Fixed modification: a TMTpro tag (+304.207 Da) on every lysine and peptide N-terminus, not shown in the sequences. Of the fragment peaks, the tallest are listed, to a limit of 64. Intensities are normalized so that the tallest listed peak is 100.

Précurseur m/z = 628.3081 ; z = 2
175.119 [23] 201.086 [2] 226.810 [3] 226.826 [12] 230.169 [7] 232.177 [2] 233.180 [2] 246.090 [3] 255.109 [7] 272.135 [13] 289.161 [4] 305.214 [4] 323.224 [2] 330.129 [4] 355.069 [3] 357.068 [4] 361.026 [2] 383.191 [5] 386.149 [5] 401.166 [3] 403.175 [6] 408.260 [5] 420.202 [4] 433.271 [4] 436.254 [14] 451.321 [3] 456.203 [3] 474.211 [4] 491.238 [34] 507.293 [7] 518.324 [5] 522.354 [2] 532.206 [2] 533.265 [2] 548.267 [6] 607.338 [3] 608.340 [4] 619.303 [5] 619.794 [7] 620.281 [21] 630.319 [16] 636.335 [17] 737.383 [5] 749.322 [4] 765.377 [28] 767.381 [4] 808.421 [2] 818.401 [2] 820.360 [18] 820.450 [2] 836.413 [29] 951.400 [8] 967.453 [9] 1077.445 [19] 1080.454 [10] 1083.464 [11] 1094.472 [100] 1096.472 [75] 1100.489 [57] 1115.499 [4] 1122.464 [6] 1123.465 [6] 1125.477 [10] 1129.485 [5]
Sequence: MAEEAMNR, near certain, 99%
Modifications: only the fixed ones | Theoretical neutral mass: 1254.6021 Da | Matched intensity: 40% | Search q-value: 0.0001 | Source protein: diguanylate cyclase (Bd1434, Q6MN29) | Position in protein: 337-344 | Measured neutral mass: 1254.602 Da | Residues whose order the peaks leave open: none
Peak assignments:
y1 175.119
y2-NH3 272.135
y2 289.161
intact tag 305.214
int AEE 330.129
int AEEA 401.166
y3-NH3 403.175
a1 408.260
y3 420.202
b1 436.254
y4-NH3 474.211
y4 491.238
b2 507.293
a3 608.340
parent-H2O²⁺ 619.303
parent-NH3²⁺ 619.794
y5 620.281
b3 636.335
a4 737.383
y6 749.322
b4 765.377
a5 808.421
b5-H2O 818.401
y7 820.360
b5 836.413
b6 967.453

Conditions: Species sampled: Bdellovibrio bacteriovorus HD100. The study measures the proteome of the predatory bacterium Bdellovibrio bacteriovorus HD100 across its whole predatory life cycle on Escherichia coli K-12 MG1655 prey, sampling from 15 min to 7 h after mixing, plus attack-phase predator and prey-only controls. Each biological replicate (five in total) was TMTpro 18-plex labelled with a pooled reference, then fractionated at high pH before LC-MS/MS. Sample conditions: strain: HD100 and K-12 MG1655; material: cell pellet; genotype: wild type; medium: Ca/HEPES buffer. Protease: trypsin. The instrument was Orbitrap Fusion Lumos.